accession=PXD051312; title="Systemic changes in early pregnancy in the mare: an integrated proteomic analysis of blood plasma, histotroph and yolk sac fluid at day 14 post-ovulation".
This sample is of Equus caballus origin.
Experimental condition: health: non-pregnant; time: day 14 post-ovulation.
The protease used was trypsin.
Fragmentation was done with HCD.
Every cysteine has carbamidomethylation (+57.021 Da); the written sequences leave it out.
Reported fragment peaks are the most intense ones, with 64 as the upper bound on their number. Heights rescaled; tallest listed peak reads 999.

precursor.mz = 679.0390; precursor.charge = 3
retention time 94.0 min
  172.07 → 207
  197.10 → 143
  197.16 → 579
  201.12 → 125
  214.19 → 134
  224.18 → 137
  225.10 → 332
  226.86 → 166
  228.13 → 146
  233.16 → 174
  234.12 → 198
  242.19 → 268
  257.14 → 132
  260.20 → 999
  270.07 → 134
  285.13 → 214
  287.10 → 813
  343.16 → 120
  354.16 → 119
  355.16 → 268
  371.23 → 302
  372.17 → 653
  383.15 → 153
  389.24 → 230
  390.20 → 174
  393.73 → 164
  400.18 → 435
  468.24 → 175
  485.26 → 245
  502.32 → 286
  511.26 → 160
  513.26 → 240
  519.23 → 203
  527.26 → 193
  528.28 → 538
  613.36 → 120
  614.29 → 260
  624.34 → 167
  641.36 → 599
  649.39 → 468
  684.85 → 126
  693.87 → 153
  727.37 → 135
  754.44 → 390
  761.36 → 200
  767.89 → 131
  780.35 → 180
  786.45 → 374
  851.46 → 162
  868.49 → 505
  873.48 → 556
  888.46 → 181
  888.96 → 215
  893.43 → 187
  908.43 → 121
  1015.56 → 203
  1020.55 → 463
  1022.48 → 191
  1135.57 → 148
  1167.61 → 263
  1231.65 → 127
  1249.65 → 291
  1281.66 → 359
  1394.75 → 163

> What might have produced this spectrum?
KIGNDLLNFFSHFIELK
Certainty: very high

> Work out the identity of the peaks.
internal GN 172.07
internal SH-CO 197.10
a2 214.19
b2-H2O 224.18
internal SH 225.10
internal LN 228.13
b2 242.19
y2 260.20
internal GND 287.10
internal NDL 343.16
internal FSH-H2O 354.16
y3-H2O 371.23
internal FSH 372.17
y3 389.24
internal FIE 390.20
y6²⁺ 393.73
internal IGND 400.18
y4 502.32
internal FFSH 519.23
internal HFIE 527.26
b5 528.28
a6 613.36
b6-NH3 624.34
b6 641.36
y5 649.39
b12-H2O²⁺ 684.85
b12²⁺ 693.87
b7 754.44
y6 786.45
b8-NH3 851.46
b8 868.49
y7 873.48
b15²⁺ 888.46
y15-NH3²⁺ 888.96
b9 1015.56
y8 1020.55
y9 1167.61
b11-H2O 1231.65
b11 1249.65
y10 1281.66
y11 1394.75